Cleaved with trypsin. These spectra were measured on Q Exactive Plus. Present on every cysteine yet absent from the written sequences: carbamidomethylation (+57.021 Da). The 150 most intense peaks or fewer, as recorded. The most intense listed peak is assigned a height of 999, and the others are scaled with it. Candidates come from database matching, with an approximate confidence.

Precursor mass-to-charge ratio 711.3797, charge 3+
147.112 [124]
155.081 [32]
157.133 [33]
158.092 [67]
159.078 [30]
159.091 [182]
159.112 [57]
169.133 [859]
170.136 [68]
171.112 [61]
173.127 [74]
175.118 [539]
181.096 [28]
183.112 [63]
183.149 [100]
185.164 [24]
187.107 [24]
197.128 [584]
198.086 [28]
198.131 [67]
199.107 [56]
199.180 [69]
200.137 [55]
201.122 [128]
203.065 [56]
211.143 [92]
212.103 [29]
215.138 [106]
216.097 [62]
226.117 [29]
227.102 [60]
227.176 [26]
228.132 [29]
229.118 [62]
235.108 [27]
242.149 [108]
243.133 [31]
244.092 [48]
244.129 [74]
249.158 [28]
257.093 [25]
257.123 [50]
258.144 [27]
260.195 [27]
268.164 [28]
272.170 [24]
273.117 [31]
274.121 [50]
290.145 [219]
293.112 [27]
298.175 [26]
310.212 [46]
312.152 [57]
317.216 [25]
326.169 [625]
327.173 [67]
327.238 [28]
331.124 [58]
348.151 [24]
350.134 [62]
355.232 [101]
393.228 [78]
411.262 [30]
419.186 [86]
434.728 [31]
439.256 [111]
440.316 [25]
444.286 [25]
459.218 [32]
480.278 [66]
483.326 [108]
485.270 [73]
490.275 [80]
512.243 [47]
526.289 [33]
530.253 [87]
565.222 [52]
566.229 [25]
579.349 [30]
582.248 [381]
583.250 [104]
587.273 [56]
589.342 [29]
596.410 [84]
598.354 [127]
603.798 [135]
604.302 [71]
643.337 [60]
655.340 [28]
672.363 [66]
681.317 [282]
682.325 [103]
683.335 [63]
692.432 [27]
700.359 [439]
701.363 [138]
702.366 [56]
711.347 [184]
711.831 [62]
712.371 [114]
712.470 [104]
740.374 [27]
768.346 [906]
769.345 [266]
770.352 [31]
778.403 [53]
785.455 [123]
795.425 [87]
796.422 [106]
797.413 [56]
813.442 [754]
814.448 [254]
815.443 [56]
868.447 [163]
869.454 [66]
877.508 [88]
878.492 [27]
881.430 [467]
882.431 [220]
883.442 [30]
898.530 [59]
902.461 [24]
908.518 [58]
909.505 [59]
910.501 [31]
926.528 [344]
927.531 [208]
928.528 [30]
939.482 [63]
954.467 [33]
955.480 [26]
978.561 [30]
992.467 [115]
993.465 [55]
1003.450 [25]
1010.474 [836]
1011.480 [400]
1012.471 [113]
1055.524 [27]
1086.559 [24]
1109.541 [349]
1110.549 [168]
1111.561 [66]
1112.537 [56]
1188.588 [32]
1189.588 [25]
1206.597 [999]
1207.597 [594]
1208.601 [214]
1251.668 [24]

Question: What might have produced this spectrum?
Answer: TNDKAGLIIPVEISVYEDR
Confidence in the match: 0.99
Alternatives: nothing close

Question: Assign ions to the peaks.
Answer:
1206.597 → y10+
768.346 → y6+
169.133 → internal PV-CO
1010.474 → y8+
813.442 → b8+
326.169 → internal PVE
1207.597 → y10+ isotope
197.128 → internal PV
175.118 → y1+
881.430 → y7+
700.359 → b7+
1011.480 → y8+ isotope
582.248 → y4+
1109.541 → y9+
926.528 → b9+
681.317 → y5+
769.345 → y6+ isotope
814.448 → b8+ isotope
882.431 → y7+ isotope
290.145 → y2+
1208.601 → y10+ 2nd isotope
927.531 → b9+ isotope
1110.549 → y9+ isotope
701.363 → b7+ isotope
603.798 → y10++
201.122 → internal IS
992.467 → y8-H2O+
439.256 → internal IPVE
242.149 → internal AGL
215.138 → internal EI-CO
796.422 → b8-NH3+
583.250 → y4+ isotope
682.325 → y5+ isotope
355.232 → internal AGLI
183.149 → internal IP-CO
211.143 → internal IP
530.253 → b5+
795.425 → b8-H2O+
419.186 → y3+
173.127 → internal IS-CO
244.129 → internal DK
604.302 → y10++ isotope
199.180 → internal LI-CO
170.136 → internal PV-CO isotope
158.092 → y1-NH3+
198.131 → internal PV isotope
327.173 → internal PVE isotope
1111.561 → y9+ 2nd isotope
672.363 → a7+
183.112 → internal IS-H2O
229.118 → internal VE
216.097 → b2+
171.112 → internal GL
909.505 → b9-NH3+
898.530 → a9+
908.518 → b9-H2O+
331.124 → b3+
159.112 → internal SV-CO
702.366 → b7+ 2nd isotope
587.273 → b6+
993.465 → y8-H2O+ isotope
200.137 → internal KA
565.222 → y4-NH3+
512.243 → b5-H2O+
310.212 → internal IPV
1188.588 → y10-H2O+
459.218 → b4+
273.117 → y2-NH3+
770.352 → y6+ 2nd isotope
910.501 → b9-NH3+ isotope
243.133 → internal EI
928.528 → b9+ 2nd isotope
883.442 → y7+ 2nd isotope
198.086 → b2-H2O+
293.112 → internal YE
227.176 → internal LI
566.229 → y4-NH3+ isotope
1189.588 → y10-H2O+ isotope
187.107 → internal SV

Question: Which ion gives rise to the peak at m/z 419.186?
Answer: For m/z 419.186, the assignment is y3+: the last 3 residues (EDR), charge 1+.

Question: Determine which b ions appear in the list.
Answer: b2, b3, b4, b5, b6, b7, b8 and b9.

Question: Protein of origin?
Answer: Large ribosomal subunit protein uL11c (rpl11, A0T0C2), residues 46 to 64.

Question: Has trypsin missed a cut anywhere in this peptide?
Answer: The number of missed sites is 1: after K4.